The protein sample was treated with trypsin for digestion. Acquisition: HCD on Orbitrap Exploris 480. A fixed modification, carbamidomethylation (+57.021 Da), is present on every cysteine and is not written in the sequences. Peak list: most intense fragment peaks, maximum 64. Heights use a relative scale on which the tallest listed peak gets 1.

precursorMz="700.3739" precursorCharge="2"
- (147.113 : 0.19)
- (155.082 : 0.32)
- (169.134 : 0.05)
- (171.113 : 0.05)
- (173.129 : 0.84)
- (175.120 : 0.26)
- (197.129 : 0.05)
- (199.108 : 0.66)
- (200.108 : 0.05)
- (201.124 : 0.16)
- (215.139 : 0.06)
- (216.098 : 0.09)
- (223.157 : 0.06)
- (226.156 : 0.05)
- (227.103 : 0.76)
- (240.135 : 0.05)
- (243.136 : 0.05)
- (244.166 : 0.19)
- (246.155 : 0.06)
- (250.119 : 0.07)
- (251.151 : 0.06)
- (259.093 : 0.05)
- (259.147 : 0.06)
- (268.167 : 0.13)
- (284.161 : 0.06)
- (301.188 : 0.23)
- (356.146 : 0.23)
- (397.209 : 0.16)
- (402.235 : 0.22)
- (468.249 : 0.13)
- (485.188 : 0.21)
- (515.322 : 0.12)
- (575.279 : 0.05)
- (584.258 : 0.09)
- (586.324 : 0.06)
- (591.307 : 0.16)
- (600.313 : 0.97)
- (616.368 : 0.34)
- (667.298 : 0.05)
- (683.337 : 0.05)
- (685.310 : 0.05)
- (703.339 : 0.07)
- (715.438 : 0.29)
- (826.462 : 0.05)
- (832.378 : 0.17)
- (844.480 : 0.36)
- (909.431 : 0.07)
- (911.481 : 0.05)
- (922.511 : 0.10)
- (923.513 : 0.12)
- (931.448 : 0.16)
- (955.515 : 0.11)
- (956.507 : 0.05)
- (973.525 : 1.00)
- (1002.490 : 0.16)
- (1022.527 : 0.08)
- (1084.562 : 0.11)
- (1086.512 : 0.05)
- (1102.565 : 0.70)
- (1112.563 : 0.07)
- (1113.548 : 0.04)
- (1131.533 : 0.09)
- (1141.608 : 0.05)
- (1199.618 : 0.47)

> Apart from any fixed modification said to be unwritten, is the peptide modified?
No, none.

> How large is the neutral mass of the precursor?
1398.733 Da; that is (m/z − 1.00728) times 2.

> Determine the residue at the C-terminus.
It is lysine (K).

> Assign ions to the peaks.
[(147.11, "y1 +K"), (244.17, "y2 +P"), (301.19, "y3 +G"), (402.24, "y4 +T"), (515.32, "y5 +L"), (616.37, "y6 +T"), (715.44, "y7 +V"), (844.48, "y8 +E"), (973.53, "y9 +E"), (1102.57, "y10 +E"), (1199.62, "y11 +P"), (600.31, "y11(2+)"), (201.12, "b2 +SI"), (685.31, "b6"), (226.16, "y2-H2O"), (284.16, "y3-NH3"), (826.46, "y8-H2O"), (955.52, "y9-H2O"), (1084.56, "y10-H2O"), (591.31, "y11-H2O(2+)"), (667.30, "b6-H2O"), (173.13, "a2"), (155.08, "internal-GP"), (197.13, "internal-TL-H2O"), (199.11, "internal-PE-CO"), (215.14, "internal-TL"), (227.10, "internal-PE"), (259.09, "internal-EE"), (356.15, "internal-PEE"), (485.19, "internal-PEEE"), (584.26, "internal-PEEEV")]

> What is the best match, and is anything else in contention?
SIPEEEVTLTGPK - 99%

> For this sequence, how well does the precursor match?
Expected m/z 700.3694; deviation +6.4 ppm.

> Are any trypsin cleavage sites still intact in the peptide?
There are none.

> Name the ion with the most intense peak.
At m/z 973.525: y9, corresponding to the last 9 residues (EEVTLTGPK), charge 1+.